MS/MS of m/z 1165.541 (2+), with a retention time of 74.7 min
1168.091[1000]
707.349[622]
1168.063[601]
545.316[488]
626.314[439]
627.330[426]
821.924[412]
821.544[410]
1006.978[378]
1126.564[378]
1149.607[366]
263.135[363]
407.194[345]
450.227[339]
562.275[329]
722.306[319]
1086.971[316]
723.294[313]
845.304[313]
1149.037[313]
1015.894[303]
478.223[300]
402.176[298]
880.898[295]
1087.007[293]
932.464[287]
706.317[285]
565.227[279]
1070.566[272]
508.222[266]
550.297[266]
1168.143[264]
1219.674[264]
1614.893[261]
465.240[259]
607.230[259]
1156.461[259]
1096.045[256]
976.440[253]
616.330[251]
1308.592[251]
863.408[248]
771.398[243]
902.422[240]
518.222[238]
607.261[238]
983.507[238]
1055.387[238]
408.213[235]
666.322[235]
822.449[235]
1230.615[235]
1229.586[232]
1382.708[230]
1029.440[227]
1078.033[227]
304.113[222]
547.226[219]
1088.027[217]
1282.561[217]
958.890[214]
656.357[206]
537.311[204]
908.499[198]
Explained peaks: 707.349 = y6; 1382.708 = y12; 478.223 = b5; 607.261 = b6; 722.306 = b7
Shortlist: {"ASYGVEDPEYAVTQLAQTTMR": "good"}
Molecular formula: C100H156N26O36S
Matched intensity: 9%
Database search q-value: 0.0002
Protein match: Stomatin-like protein 2, mitochondrial (STOML2, Q9UJZ1)

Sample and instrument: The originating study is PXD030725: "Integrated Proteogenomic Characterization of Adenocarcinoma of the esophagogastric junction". The sample is from Homo sapiens. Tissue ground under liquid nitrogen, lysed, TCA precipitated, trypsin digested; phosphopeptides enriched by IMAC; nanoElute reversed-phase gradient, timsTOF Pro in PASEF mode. The sample: material: esophagogastric junction tissue. Digestion protease: trypsin.